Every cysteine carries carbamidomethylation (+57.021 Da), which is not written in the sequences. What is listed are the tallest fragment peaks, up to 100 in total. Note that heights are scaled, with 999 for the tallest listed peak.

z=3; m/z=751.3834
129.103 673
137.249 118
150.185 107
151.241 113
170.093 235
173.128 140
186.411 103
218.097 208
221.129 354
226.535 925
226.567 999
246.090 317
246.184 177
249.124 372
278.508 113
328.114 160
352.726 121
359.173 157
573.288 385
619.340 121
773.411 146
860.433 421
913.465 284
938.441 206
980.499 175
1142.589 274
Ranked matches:
1) NMIIANHGSVQNISSIPDDVK: 90%
Modified residues: none; Molecular formula: C95H158N28O33S; Measured neutral mass: 2251.128 Da
Peak identities:
129.10	y1-H2O
218.10	a2
246.09	b2
246.18	y2
328.11	internal-PDD
359.17	b3
573.29	y5
773.41	y7
860.43	y8
938.44	b9

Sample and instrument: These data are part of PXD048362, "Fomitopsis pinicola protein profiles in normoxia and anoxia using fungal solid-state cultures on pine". The sample derives from Fomitopsis pinicola. Protease used: trypsin. The spectra were recorded on Orbitrap Exploris 480.